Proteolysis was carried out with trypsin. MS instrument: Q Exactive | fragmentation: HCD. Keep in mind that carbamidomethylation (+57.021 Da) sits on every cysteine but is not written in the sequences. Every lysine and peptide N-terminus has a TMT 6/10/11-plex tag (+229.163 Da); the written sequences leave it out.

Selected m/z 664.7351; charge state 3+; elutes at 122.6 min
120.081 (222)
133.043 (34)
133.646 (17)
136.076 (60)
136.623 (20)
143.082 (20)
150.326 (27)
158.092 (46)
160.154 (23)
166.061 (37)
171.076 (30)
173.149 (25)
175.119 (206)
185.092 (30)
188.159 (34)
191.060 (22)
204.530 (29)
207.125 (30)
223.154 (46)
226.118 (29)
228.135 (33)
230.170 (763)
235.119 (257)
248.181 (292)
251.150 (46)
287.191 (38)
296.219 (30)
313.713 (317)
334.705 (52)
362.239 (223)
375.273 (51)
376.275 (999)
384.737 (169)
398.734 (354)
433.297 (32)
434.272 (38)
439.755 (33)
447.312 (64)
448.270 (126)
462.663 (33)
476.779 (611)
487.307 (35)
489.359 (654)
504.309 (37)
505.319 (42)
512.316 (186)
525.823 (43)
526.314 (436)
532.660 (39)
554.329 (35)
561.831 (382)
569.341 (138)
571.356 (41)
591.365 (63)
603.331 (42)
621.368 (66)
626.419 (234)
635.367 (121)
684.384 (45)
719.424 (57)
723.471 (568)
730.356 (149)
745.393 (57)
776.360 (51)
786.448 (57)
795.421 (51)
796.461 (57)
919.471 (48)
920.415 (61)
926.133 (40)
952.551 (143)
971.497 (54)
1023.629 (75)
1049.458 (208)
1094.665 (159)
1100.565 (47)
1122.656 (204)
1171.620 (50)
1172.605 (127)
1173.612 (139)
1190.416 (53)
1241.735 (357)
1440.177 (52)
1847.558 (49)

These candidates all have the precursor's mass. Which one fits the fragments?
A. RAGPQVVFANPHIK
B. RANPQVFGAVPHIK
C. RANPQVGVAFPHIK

RANPQVGVAFPHIK, option C.

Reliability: confident
Peak identities:
376.275,y1+
489.359,y2+
626.419,y3+
313.713,y3++
723.471,y4+
362.239,y4++
571.356,b3+
334.705,b4++
796.461,b5+
398.734,b5++
448.270,b6++
952.551,b7+
476.779,b7++
526.314,b8++
1122.656,b9+
561.831,b9++
635.367,b10++
512.316,y7-NH3++
554.329,b3-NH3+
439.755,b6-NH3++
1094.665,a9+
207.125,int PH-CO
223.154,int HI-CO
226.118,int PQ
228.135,int QV
235.119,int PH
251.150,int HI
120.081,imm(F)
230.170,whole tag